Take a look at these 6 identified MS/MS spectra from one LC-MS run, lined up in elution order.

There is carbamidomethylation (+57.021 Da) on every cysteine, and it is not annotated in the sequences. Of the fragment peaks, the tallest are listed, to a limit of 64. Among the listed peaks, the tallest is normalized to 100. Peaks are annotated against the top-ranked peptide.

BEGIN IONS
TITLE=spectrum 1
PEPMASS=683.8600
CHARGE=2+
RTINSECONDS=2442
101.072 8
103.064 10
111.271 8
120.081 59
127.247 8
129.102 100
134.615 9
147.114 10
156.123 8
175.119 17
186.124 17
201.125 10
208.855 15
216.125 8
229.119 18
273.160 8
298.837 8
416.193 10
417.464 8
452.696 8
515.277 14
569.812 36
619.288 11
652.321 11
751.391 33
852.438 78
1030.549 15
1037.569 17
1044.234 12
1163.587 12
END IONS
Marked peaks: 175.119 is y1 +R | 751.391 is y6 | 852.438 is y7 +T | 1037.569 is y9 +GK | 569.812 is y10^2+ +T | 229.119 is b2 +LD | 515.277 is b5 +TGK | 201.125 is a2 | 186.124 is internal GK | 101.072 is imm. Q | 120.081 is imm. F
Interpretation: LDTGKTFQAVMR, 90%
Formula: C59H99N17O18S
Error: -1.5 ppm
Neutral mass: 1365.705 Da
Residues the ladder does not order: L1-D2, G4-K5, F7-M11

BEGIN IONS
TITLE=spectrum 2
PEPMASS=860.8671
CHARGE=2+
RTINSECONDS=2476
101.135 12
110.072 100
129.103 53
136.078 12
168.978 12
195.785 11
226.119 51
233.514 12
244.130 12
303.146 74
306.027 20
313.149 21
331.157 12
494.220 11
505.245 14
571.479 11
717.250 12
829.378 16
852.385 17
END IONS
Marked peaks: 303.146 is y2 +HF | 505.245 is y4 +TT | 852.385 is y7 +AFE | 244.130 is b2 +DK | 331.157 is b3 +S | 494.220 is b4 +Y | 226.119 is b2-18 | 313.149 is b3-18 | 110.072 is imm. H | 136.078 is imm. Y
Interpretation: DKSYNNM[Oxidation]AFETTHF, 90%
Formula: C75H105N19O26S
Error: -0.1 ppm
Neutral mass: 1719.720 Da
Residues the ladder does not order: D1-K2, N5-M7, A8-E10, H13-F14

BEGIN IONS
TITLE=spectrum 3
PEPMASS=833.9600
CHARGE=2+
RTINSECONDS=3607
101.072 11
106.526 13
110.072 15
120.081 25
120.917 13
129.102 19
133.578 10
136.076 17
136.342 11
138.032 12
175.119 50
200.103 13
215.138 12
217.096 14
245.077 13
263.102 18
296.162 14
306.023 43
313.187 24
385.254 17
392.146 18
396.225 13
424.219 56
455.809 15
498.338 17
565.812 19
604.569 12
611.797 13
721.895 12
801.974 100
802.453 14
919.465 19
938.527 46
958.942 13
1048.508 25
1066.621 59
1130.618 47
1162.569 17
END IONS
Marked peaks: 175.119 is y1 +R | 385.254 is y3 +PL | 498.338 is y4 +L | 1130.618 is y9 | 565.812 is y9^2+ | 721.895 is y12^2+ +AQI | 296.162 is b3 +[Gln->pyro-Glu]-QLA | 424.219 is b4 +Q | 938.527 is y8-64 | 1066.621 is y9-64 | 396.225 is a4 | 313.187 is internal LAQ | 101.072 is imm. Q
Interpretation: [Gln->pyro-Glu]-QLAQIKEM[Oxidation]VELPLR, 99%
Formula: C74H127N19O22S
Error: -4.2 ppm
Neutral mass: 1665.905 Da
Residues the ladder does not order: Q1-L2, K6-E10, P12-L13

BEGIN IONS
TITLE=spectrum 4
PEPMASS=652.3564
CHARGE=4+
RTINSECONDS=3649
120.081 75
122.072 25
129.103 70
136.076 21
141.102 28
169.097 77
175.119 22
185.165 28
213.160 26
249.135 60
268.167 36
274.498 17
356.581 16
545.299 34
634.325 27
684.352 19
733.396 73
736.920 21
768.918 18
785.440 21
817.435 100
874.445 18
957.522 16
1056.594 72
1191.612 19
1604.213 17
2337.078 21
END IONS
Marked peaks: 634.325 is y11^2+ | 733.396 is y13^2+ +VV | 768.918 is y14^2+ +A | 545.299 is y15^3+ +P | 213.160 is b2 +VI | 817.435 is b7 | 129.103 is y1-18 | 736.920 is y14-64^2+ | 185.165 is a2 | 268.167 is internal VPA | 120.081 is imm. F
Interpretation: VILQDFTGVPAVVDFAAM[Oxidation]RDAVKK, 90%
Formula: C118H192N30O34S
Error: +1.0 ppm
Neutral mass: 2605.396 Da
Residues the ladder does not order: V1-I2, L3-T7, G8-V9, D14-K24

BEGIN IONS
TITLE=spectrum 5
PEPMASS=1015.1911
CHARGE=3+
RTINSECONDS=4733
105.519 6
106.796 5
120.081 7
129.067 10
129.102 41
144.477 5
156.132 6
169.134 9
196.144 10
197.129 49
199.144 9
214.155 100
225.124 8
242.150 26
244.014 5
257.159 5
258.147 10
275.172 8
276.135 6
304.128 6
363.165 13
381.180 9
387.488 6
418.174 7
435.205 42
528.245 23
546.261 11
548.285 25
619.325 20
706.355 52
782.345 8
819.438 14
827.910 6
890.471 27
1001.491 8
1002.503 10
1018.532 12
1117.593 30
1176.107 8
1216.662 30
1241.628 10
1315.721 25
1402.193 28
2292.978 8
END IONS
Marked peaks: 275.172 is y2 +QK | 435.205 is y3 +C | 548.285 is y4 +L | 619.325 is y5 +A | 706.355 is y6 +S | 819.438 is y7 +I | 890.471 is y8 +A | 1018.532 is y9 +Q | 1117.593 is y10 +V | 1216.662 is y11 +V | 1315.721 is y12 +V | 242.150 is b2 +QI | 129.102 is y1-18 | 257.159 is y2-18 | 258.147 is y2-17 | 418.174 is y3-17 | 1001.491 is y9-17 | 225.124 is b2-17 | 546.261 is b5-17 | 214.155 is a2 | 199.144 is internal VV | 120.081 is imm. F | 1002.503 is y9-17 isotope
Interpretation: QISSFMSEISDEFKVVVVQAISALCQK, 90%
Formula: C134H219N33O43S2
Error: +3.6 ppm
Neutral mass: 3042.551 Da
Residues the ladder does not order: Q1-I2, S3-V15, Q26-K27

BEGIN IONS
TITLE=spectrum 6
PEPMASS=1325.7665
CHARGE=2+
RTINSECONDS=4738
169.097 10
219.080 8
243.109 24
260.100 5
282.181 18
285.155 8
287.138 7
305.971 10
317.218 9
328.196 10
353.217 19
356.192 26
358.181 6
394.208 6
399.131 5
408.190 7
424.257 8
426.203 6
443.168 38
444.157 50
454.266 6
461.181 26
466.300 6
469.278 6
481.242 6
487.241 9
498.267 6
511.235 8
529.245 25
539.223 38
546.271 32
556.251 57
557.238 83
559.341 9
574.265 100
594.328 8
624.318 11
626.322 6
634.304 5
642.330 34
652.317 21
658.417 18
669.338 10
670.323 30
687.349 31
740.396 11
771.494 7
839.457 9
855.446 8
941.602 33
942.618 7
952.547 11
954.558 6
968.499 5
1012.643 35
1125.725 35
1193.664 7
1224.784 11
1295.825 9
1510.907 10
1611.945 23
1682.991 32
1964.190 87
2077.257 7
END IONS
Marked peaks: 317.218 is y3 +GLK | 559.341 is y5 +LE | 658.417 is y6 +V | 771.494 is y7 +I | 941.602 is y9 +GL | 1012.643 is y10 +A | 1125.725 is y11 +I | 1224.784 is y12 +V | 1295.825 is y13 +A | 1510.907 is y15 +TN | 1611.945 is y16 +T | 1682.991 is y17 +A | 1964.190 is y20 +PAI | 2077.257 is y21 +I | 219.080 is b2 +SM | 461.181 is b5 +AGN | 574.265 is b6 +I | 687.349 is b7 +I | 855.446 is b9 +PA | 443.168 is b5-18 | 444.157 is b5-17 | 556.251 is b6-18 | 557.238 is b6-17 | 669.338 is b7-18 | 670.323 is b7-17 | 546.271 is a6 | 169.097 is internal PA | 243.109 is internal AGN | 282.181 is internal IPA | 285.155 is internal GNI | 353.217 is internal PAIA | 356.192 is internal AGNI | 454.266 is internal PAIAT
Interpretation: SMAGNIIPAIATTNAVIAGLIVLEGLK, 99%
Formula: C119H208N30O35S
Error: +1.7 ppm
Neutral mass: 2649.518 Da
Residues the ladder does not order: S1-M2, A3-N5, P8-A9, T13-N14, G19-L20, L23-E24, G25-K27

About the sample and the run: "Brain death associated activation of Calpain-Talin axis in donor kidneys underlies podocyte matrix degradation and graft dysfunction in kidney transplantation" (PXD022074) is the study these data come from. The sample analysed here came from Homo sapiens. Recorded for this sample: run type: fraction series; material: kidney cortex biopsy, pooled; fraction: gel slice 08. Proteins were subjected to digestion with trypsin. Run on Q Exactive HF.